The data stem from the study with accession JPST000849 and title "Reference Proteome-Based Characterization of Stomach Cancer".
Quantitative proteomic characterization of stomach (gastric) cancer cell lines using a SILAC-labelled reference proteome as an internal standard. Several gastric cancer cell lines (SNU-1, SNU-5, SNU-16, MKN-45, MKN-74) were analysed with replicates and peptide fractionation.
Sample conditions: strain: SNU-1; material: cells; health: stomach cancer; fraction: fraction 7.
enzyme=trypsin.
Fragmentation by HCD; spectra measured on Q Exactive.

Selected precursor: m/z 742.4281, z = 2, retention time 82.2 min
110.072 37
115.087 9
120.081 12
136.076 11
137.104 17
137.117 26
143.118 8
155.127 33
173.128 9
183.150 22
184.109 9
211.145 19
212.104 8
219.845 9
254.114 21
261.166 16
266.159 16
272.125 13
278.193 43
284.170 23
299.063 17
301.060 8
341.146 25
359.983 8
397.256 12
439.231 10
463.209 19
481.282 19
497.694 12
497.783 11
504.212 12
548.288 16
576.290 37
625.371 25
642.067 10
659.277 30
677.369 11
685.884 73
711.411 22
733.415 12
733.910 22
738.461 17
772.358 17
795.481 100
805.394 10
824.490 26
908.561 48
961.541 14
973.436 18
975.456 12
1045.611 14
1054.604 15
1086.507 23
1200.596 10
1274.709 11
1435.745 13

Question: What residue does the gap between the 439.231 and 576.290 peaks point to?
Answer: Peak-to-peak difference 137.059; matches histidine (H), residue mass 137.059.

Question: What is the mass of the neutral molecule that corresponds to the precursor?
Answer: 1482.842 Da, the result of (m/z minus 1.00728) times 2.

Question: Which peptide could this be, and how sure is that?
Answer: {"LPNNHIGISFIPR(+6.02)": "very strong"}

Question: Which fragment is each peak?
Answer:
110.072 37 Imm-H
115.087 9 none
120.081 12 Imm-F
136.076 11 none
137.104 17 none
137.117 26 none
143.118 8 none
155.127 33 none
173.128 9 none
183.150 22 a2
184.109 9 int. PN-28
211.145 19 b2
212.104 8 int. PN
219.845 9 none
254.114 21 none
261.166 16 y2-17
266.159 16 none
272.125 13 none
278.193 43 y2
284.170 23 none
299.063 17 none
301.060 8 none
341.146 25 none
359.983 8 none
397.256 12 none
439.231 10 b4
463.209 19 none
481.282 19 none
497.694 12 none
497.783 11 none
504.212 12 none
548.288 16 none
576.290 37 b5
625.371 25 y5
642.067 10 none
659.277 30 none
677.369 11 y12-17^2
685.884 73 y12^2
711.411 22 none
733.415 12 precursor-18^2
733.910 22 precursor-17^2
738.461 17 y6
772.358 17 none
795.481 100 y7
805.394 10 none
824.490 26 none
908.561 48 y8
961.541 14 none
973.436 18 none
975.456 12 none
1045.611 14 y9
1054.604 15 none
1086.507 23 none
1200.596 10 none
1274.709 11 none
1435.745 13 none

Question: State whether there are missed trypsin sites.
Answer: No missed sites.